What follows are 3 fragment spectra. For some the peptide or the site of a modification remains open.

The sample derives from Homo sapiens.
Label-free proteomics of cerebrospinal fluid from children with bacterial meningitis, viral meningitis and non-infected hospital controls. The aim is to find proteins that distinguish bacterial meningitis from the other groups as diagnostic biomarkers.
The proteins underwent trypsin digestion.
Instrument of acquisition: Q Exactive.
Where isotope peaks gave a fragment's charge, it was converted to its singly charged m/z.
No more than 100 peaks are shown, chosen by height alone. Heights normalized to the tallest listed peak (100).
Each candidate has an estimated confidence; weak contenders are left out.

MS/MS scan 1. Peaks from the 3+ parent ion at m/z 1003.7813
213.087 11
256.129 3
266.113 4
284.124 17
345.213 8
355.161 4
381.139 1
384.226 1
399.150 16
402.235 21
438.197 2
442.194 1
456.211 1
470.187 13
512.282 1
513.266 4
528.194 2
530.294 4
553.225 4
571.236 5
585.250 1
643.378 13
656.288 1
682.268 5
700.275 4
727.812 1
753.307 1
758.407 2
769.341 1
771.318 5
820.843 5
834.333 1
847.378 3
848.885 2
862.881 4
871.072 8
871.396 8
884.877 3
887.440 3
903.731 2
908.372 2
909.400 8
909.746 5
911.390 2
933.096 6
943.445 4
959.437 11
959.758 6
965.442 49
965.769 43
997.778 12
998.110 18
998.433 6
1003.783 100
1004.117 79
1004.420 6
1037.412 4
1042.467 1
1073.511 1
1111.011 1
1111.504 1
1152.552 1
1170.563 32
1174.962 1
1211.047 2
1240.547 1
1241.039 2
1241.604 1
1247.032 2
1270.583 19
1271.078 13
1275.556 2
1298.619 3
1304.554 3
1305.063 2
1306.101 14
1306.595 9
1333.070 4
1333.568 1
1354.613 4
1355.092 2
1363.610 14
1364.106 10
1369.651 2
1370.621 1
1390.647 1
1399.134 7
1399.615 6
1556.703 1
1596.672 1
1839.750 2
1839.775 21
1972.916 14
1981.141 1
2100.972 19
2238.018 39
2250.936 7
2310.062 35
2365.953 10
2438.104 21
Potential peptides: unknown

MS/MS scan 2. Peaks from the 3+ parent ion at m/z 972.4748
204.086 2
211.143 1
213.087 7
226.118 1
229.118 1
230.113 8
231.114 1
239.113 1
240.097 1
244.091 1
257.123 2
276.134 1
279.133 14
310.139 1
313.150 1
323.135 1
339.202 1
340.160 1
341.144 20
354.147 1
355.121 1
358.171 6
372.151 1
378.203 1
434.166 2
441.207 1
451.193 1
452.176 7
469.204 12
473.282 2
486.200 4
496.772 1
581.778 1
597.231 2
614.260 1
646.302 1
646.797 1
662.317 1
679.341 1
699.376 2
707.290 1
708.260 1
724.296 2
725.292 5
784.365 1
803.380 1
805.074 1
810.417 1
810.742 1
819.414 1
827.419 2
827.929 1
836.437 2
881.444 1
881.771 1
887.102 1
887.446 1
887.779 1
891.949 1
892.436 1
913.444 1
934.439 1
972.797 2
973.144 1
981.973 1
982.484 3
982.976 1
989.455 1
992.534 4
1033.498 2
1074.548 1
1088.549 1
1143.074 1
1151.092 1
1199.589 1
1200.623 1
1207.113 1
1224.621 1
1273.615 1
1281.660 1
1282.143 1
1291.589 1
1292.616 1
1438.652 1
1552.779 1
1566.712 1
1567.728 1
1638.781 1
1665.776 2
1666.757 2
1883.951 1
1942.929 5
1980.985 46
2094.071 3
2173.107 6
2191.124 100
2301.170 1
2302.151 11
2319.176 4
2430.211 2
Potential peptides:
1. C(+57.02)LPDQQ(-17.03)PIPTETFQVADRHPEVAQR (25%)
2. C(+57.02)LPDQ(-17.03)QPIPTETFQVADRHPEVAQR (10%)
3. something else (65%)
These differ only in where the modification sits.
Ion assignments for the first candidate: {"473.282": "y4", "699.376": "y6", "836.437": "y7", "992.534": "y8", "496.772": "y8^2+", "827.419": "y14^2+", "891.949": "y15^2+", "1980.985": "y17", "2094.071": "y18", "2191.124": "y19", "2302.151": "y20", "2430.211": "y21", "486.200": "b4", "614.260": "b5", "725.292": "b6", "819.414": "y7-NH3", "982.484": "y17-NH3^2+", "2173.107": "y19-H2O", "1143.074": "y20-NH3^2+", "597.231": "b5-NH3", "708.260": "b6-NH3", "211.143": "int. LP", "213.087": "int. PD", "229.118": "int. EV", "240.097": "int. QQ(-17.03)", "244.091": "int. DQ", "276.134": "int. FQ", "341.144": "int. PDQ", "355.121": "int. DQQ(-17.03)", "452.176": "int. PDQQ(-17.03)", "662.317": "int. PDQQ(-17.03)PI"}

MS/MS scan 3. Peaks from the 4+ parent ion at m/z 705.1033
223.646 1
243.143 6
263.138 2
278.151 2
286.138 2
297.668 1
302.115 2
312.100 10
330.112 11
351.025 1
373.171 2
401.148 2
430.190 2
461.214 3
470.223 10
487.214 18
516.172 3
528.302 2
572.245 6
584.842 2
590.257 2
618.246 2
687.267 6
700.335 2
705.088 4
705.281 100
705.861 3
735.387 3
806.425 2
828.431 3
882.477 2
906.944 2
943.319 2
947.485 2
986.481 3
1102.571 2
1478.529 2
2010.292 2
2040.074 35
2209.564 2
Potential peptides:
1. C(+39.99)SVADVYPFDRLEIDLLKGDHLMK (40%)
2. something else (60%)
Ion assignments: {"278.151": "y2", "528.302": "y4", "700.335": "y6", "828.431": "y7", "2040.074": "y17", "806.425": "y20^3+", "330.112": "b3", "401.148": "b4", "516.172": "b5", "312.100": "b3-H2O", "986.481": "b17-H2O^2+", "302.115": "a3", "263.138": "int. VY", "286.138": "int. VAD", "373.171": "int. SVAD"}